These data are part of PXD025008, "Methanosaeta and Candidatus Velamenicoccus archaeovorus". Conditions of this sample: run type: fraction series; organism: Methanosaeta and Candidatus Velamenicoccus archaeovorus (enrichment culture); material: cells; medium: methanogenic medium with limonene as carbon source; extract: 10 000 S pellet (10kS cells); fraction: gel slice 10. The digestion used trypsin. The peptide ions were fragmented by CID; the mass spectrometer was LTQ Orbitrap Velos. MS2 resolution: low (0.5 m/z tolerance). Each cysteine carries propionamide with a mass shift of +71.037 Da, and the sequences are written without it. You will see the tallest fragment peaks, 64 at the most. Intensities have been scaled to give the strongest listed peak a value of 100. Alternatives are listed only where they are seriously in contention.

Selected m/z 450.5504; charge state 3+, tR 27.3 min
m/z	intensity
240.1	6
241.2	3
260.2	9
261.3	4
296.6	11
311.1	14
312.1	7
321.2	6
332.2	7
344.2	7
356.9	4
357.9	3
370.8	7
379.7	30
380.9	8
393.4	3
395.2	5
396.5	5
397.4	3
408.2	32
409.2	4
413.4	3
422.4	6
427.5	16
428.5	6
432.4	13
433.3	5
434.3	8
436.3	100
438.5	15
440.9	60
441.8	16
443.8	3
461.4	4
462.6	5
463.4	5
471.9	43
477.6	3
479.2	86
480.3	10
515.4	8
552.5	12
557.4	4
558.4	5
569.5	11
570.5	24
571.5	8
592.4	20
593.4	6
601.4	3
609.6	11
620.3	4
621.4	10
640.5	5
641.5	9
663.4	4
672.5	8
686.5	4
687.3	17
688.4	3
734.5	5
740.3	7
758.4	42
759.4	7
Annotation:
ion	m/z
y(5)++	296.6
y(2)	321.2
y(6)++	332.2
b(8)++	379.7
y(3)	408.2
y(3) isotope	409.2
b(9)-H2O++	427.5
y(8)++	432.4
b(9)++	436.3
b(10)++	471.9
y(4)	479.2
y(4) isotope	480.3
y(5)	592.4
y(5) isotope	593.4
y(6)	663.4
b(7)	687.3
b(7) isotope	688.4
b(8)	758.4
b(8) isotope	759.4
Sequence: QGETAAEAIASCK
How sure: confident
Competing matches: none
Formula: C54H92N16O22S; Calculated mass: 1348.6293 Da; Mass error: +0.1 ppm; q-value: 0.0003; Residues whose order the peaks leave open: Q1-A5, A6-E7, C12-K13